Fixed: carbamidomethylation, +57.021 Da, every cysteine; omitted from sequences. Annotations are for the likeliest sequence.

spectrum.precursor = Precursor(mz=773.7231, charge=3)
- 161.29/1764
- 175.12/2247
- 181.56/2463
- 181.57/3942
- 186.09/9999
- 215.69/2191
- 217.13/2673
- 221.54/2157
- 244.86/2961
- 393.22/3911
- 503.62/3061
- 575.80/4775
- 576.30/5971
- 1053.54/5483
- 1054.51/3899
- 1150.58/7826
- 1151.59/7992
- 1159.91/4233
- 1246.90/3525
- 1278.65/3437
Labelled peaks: 175.12 (y(1)+), 186.09 (b(2)+), 393.22 (y(3)+), 575.80 (y(10)++), 576.30 (y(10)++ isotope), 1053.54 (y(9)+), 1150.58 (y(10)+), 1151.59 (y(10)+ isotope)
Assignment: ANVPAGTEVVCAPPTAYIDFAR, 0.60; alternatively other, 0.40
Neutral mass: 2318.147 Da

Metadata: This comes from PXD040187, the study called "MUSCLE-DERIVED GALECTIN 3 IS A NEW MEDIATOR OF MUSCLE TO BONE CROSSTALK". Origin (species): Mus musculus. The digestion used trypsin. The spectra were recorded on Q Exactive.